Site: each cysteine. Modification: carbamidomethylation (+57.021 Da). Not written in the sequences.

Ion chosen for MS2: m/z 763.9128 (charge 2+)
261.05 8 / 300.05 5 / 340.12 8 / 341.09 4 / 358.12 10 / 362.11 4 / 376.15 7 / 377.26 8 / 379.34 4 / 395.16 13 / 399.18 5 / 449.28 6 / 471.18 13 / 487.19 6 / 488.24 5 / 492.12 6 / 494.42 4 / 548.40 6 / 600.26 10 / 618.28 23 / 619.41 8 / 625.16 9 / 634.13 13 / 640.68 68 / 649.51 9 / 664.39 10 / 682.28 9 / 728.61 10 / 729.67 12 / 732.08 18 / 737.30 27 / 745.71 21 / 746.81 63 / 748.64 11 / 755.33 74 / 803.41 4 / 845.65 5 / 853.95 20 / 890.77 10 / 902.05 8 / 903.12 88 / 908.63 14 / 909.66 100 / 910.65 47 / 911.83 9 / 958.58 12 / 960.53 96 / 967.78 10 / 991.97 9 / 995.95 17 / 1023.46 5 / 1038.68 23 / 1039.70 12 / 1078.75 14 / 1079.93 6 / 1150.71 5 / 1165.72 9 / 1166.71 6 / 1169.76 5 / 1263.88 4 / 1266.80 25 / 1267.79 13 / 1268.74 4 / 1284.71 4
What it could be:
  LM[Oxidation]TSSTNNWVLIK[Label:2H(4)] (confidence 55%)
Neutral mass: 1525.811 Da
Peaks accounted for: b2 (261.05), b3 (362.11), y3 (377.26), b4 (449.28), y11 2+ (634.13), prec-H2O 2+ (755.33), y7 (890.77), a9 (1023.46), y9 (1078.75), y9 isotope (1079.93), b10 (1150.71), y10 (1165.72), y10 isotope (1166.71), y11 (1266.80), y11 isotope (1267.79)

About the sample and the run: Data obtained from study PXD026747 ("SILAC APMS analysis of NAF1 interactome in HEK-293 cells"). The sample analysed here came from Homo sapiens. The proteins underwent trypsin digestion. MS/MS acquired on LTQ Orbitrap Elite. The fragment scans are low resolution (about ±0.5 m/z).